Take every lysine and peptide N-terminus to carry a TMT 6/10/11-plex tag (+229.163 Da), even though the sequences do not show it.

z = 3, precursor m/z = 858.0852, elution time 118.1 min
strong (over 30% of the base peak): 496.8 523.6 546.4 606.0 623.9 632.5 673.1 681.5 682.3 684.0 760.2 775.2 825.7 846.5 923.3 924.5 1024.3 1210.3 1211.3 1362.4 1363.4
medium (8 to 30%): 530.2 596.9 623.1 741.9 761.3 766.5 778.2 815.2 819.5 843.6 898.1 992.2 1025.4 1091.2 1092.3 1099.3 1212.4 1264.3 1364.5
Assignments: 530.2 y3, 623.1 b10-H2O 2+, 632.5 b10 2+, 681.5 b11 2+, 684.0 y10 2+, 760.2 y5, 761.3 y5 13C, 775.2 b12 2+, 819.5 y13 2+, 825.7 b13 2+, 923.3 y6, 992.2 b7, 1024.3 y7, 1025.4 y7 13C, 1091.2 b8, 1092.3 b8 13C, 1210.3 y8, 1362.4 b11
Putative peptide: QYANDNGVDGVWTYDDAT(-h2o)K
Match confidence: 20%
Other candidates: QYANDNGVDGVWTYDD(-h2o)ATK 10%; QYANDNGVDGVWTYD(-h2o)DATK 10%; another sequence or form 60%
Precursor neutral mass: 2571.234 Da

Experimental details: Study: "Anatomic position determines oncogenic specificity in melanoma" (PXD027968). The sample derives from Homo sapiens. Recorded for this sample: strain: WM3918; material: melanoma cells; genotype: CRKL overexpression; extract: anti-V5 immunoprecipitation; multiplexed groups: V5-tagged CRKL bait (6 replicates) and untagged CRKL control (5 replicates). Proteolytic enzyme: trypsin. Mass spectrometer: Orbitrap Fusion Lumos. Fragmentation method: CID. Fragment m/z values are accurate only to about 0.5.